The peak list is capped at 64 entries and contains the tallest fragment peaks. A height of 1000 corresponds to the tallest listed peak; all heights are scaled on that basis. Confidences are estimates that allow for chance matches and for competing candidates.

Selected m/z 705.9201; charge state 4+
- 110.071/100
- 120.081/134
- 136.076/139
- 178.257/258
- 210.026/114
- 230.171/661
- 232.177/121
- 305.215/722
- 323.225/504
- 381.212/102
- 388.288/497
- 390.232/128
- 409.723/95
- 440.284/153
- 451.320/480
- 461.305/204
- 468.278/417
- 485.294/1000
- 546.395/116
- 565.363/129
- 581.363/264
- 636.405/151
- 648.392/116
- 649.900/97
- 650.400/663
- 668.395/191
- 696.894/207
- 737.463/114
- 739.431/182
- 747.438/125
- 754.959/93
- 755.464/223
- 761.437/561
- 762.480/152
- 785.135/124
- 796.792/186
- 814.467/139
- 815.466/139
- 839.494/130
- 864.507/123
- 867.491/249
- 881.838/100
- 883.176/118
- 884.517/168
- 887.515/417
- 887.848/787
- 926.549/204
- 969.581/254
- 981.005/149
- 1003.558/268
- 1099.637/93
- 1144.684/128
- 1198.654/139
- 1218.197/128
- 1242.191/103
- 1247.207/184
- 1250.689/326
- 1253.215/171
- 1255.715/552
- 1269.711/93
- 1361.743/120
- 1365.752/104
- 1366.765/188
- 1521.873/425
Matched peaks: y1 = 451.320, y5 = 969.581, y5^2+ = 485.294, y7 = 1198.654, y10 = 1521.873, y10^2+ = 761.437, y14^3+ = 747.438, y15^3+ = 785.135, b1 = 468.278, b2 = 581.363, b3 = 668.395, b4 = 739.431, b5 = 867.491, b6^2+ = 650.400, b8^2+ = 755.464, b11^2+ = 926.549, y3-NH3 = 737.463, a1 = 440.284, a5 = 839.494, immonium F = 120.081, immonium Y = 136.076, whole tag = 305.215
ID: (tmtpro)-YLSAQK(tmtpro)PLLNDSQFRK(tmtpro) - very strong
Monoisotopic mass: 2819.6479 Da; Explained intensity: 44%; Bonds covered: 10 of 15

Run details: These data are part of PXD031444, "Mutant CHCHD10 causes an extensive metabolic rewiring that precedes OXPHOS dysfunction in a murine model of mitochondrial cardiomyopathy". Taxonomy: Mus musculus. Proteolytic enzyme: trypsin. Instrument: Orbitrap Fusion Lumos, HCD.